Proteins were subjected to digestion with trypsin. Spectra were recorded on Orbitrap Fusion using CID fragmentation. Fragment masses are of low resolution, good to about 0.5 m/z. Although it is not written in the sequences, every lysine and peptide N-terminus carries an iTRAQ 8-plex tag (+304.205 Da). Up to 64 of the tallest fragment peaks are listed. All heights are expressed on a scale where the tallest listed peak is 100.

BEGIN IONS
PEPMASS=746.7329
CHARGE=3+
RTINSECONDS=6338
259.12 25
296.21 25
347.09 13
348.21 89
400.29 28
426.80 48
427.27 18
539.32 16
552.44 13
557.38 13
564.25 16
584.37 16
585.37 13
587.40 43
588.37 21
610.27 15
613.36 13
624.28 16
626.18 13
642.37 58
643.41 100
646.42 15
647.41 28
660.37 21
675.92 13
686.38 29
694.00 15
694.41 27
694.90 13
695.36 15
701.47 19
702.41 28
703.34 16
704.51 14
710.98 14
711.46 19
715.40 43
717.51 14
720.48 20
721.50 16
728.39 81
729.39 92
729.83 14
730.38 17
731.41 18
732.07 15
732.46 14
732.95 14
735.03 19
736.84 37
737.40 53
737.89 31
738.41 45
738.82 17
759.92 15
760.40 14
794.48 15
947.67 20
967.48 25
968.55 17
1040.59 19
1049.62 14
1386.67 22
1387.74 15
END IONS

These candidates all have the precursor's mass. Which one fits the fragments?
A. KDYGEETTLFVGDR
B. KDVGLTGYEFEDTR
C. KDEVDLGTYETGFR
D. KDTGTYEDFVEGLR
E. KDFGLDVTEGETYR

Which one? D, KDTGTYEDFVEGLR. Totals of matched b and y ions: 5 for A, 5 for B, 4 for C, 10 for D and 5 for E.

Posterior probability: 95%
Fragment assignments: b2^2 = 426.80; y9^2 = 564.25; y11^2 = 643.41; b7^2 or y6-H2O = 702.41; y6 = 720.48; b1 = 737.40; b8^2 = 759.92; b11^2 = 947.67; y12 = 1386.67; y12 13C = 1387.74